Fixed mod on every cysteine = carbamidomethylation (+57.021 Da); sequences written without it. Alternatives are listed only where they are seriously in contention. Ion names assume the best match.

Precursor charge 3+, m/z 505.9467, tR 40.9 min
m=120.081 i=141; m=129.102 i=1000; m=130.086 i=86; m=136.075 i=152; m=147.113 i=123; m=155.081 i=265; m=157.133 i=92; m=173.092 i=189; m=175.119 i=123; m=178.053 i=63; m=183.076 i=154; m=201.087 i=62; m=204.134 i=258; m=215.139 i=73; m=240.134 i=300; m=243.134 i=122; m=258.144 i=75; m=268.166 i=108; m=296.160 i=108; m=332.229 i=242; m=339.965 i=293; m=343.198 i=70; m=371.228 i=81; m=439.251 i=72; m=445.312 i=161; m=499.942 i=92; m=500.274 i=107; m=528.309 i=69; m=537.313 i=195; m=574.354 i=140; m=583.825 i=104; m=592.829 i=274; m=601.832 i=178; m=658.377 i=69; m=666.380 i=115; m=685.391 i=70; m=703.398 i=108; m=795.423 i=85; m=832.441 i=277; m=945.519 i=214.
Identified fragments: 147.113 (y(1) +K), 204.134 (y(2) +G), 332.229 (y(3) +K), 445.312 (y(4) +I), 574.354 (y(5) +E), 703.398 (y(6) +E), 832.441 (y(7) +E), 945.519 (y(8) +I), 537.313 (y(9) 2+ +K), 601.832 (y(10) 2+ +E), 658.377 (y(11) 2+ +I), 439.251 (y(11) 3+), 201.087 (b(2) +EA), 129.102 (y(1)-H2O), 130.086 (y(1)-NH3), 685.391 (y(6)-H2O), 343.198 (y(6)-H2O 2+), 528.309 (y(9)-H2O 2+), 592.829 (y(10)-H2O 2+), 183.076 (b(2)-H2O), 296.160 (b(3)-H2O), 666.380 (b(6)-H2O), 795.423 (b(7)-H2O), 173.092 (a(2)), 499.942 (precursor-H2O 3+), 500.274 (precursor-NH3 3+), 215.139 (int(IE-CO)), 240.134 (int(EK-H2O)), 243.134 (int(IE)), 258.144 (int(EK)), 371.228 (int(IEK))
Suggested sequence: EAIEKIEEEIKGK [confident]
Modifications: none
Molecular formula: C66H114N16O24
Precursor error: -0.6 ppm
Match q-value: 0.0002
Observed mass: 1514.818 Da
Residues whose order the peaks leave open: E1-A2

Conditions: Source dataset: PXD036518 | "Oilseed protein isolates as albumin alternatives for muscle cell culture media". Recorded for this sample: organism: Glycine max; material: soybean protein isolate; extract: alkaline extraction, acid precipitation, soluble at pH 7.2, ultrafiltration 3 kDa. Peptides were generated by digestion with trypsin. Recorded with HCD fragmentation (instrument: Orbitrap Exploris 480).